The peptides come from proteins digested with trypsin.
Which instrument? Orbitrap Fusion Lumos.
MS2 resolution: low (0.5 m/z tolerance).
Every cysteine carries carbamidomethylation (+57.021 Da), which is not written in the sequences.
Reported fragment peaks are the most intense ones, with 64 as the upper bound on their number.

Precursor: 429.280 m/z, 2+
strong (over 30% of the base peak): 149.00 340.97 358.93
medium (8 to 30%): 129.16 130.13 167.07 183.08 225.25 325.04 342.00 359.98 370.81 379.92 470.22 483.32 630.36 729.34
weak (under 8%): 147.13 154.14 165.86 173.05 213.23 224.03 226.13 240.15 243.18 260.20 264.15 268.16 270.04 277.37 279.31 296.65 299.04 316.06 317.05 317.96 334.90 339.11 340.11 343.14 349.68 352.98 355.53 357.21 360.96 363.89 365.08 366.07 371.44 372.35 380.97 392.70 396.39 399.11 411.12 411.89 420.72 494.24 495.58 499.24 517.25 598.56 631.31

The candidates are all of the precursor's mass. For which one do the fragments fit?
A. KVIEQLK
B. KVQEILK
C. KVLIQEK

Choice A, KVIEQLK. Tally of matched b and y ions: 10 for A, 8 for B and 7 for C.

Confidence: 95%
Annotation: 729.34 = y6; 630.36 = y5; 470.22 = b4; 147.13 = y1; 631.31 = y5 M+1; 260.20 = y2; 499.24 = y4-H2O; 517.25 = y4